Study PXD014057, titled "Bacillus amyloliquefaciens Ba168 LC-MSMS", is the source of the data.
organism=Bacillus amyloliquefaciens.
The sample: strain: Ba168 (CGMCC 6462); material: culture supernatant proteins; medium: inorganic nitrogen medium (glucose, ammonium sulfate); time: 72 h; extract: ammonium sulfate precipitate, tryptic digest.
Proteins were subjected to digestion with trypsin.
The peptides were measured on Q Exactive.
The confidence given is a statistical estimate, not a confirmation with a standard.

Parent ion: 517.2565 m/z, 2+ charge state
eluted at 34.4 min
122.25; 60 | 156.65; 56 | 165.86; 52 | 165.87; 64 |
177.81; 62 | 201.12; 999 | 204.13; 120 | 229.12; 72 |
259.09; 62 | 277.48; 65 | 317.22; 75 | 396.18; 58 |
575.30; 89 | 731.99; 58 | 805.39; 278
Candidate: DLTEEELGK [high]
Mods: none | Matched intensity: 78% | Cleavages seen: 4 of 8 | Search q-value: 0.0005 | Species: Bacillus amyloliquefaciens | Observed mass: 1032.498 Da | Residues the ladder does not order: D1-L2, T3-E4, G8-K9
Ions assigned:
- a2, 201.12
- y7, 805.39
- y2, 204.13
- y5, 575.30
- y3, 317.22
- b2, 229.12
- internal EE, 259.09